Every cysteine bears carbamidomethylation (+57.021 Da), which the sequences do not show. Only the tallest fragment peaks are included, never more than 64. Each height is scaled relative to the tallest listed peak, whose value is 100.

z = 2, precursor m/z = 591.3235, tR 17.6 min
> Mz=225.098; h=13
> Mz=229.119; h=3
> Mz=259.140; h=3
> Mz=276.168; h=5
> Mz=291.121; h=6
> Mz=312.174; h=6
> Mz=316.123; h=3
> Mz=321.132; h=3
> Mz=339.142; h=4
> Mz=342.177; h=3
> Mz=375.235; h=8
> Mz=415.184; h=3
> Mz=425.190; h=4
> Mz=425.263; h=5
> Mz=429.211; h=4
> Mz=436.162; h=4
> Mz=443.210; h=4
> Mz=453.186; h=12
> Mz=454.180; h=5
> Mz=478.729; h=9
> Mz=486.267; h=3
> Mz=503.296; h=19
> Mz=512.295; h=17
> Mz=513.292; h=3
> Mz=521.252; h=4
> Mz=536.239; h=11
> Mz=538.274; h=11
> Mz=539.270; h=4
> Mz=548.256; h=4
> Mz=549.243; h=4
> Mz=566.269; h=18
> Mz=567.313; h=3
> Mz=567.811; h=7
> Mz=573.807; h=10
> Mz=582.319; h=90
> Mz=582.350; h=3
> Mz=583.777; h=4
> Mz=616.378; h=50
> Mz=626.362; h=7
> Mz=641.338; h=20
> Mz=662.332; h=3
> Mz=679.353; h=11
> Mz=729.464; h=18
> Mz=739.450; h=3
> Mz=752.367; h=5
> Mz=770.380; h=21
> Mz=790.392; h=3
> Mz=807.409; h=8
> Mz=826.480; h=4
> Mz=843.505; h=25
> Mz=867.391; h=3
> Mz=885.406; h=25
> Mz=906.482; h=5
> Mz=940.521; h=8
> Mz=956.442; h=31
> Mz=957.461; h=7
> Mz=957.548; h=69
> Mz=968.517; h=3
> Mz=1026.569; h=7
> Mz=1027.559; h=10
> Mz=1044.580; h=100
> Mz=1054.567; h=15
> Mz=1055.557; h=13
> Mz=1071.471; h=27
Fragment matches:
276.168 y2 +TR
375.235 y3 +V
503.296 y4 +Q
616.378 y5 +L
729.464 y6 +I
843.505 y7 +N
957.548 y8 +N
1044.580 y9 +S
225.098 b2 +HS
339.142 b3 +N
453.186 b4 +N
566.269 b5 +I
679.353 b6 +L
807.409 b7 +Q
906.482 b8 +V
259.140 y2-NH3
486.267 y4-NH3
826.480 y7-NH3
940.521 y8-NH3
1026.569 y9-H2O
1027.559 y9-NH3
321.132 b3-H2O
436.162 b4-NH3
548.256 b5-H2O
549.243 b5-NH3
662.332 b6-NH3
790.392 b7-NH3
425.190 a4
538.274 a5
582.319 parent-H2O++
316.123 SNN internal
342.177 NNI internal
429.211 SNNI internal
First choice: HSNNILQVTR
Match probability: 0.99
Mass error: +1.0 ppm; Explained intensity: 65%; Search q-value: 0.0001

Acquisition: The sample was prepared from Adineta vaga. Digestion protease: trypsin. Tandem mass spectra were obtained on timsTOF Pro.